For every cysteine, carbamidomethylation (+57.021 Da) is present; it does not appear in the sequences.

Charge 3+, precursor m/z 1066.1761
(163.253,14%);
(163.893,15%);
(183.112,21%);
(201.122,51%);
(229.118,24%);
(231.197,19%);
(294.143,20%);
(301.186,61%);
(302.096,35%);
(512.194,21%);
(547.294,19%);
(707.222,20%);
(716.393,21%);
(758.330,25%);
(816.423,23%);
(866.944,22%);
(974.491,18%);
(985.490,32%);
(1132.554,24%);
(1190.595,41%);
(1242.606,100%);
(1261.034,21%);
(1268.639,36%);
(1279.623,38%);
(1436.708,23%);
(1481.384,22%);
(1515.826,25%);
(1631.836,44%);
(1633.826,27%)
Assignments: {"a_2": 201.122, "b_2": 229.118, "y_3": 301.186, "int(ADD)": 302.096, "b_5-18": 512.194, "y_7": 716.393, "y_16^2": 816.423, "y_17^2": 866.944, "y_10": 985.490, "y_11": 1132.554, "y_23^2": 1190.595, "y_25^2": 1268.639, "y_12": 1279.623, "y_16": 1631.836}
Peptide matches:
* EVADDMGVGDTFVQTPVGVFFGPDGEKTPGK (90%)
Elemental formula: C142H214N34O48S
Mass error: -0.2 ppm
Source protein: Cholesterol oxidase (MSMEG_1604, A0QSU5)
Location: 144-174
Observed mass: 3195.506 Da

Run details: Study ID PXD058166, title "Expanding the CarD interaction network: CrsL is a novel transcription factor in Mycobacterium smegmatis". Sampled organism(s): Mycolicibacterium smegmatis. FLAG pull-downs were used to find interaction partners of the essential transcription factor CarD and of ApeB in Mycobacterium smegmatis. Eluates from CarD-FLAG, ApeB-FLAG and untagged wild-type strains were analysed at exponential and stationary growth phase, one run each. Experimental condition: material: cells; genotype: CarD-FLAG; treatment: anhydrotetracycline induction; dose: 1 ng/mL anhydrotetracycline; time: stationary phase (24 h); medium: Middlebrook 7H9 with 0.2% glycerol and 0.05% Tween 80; extract: anti-FLAG immunoprecipitation eluate. Protease used: trypsin. The instrument in this experiment was Orbitrap Fusion Lumos; ions were fragmented by HCD.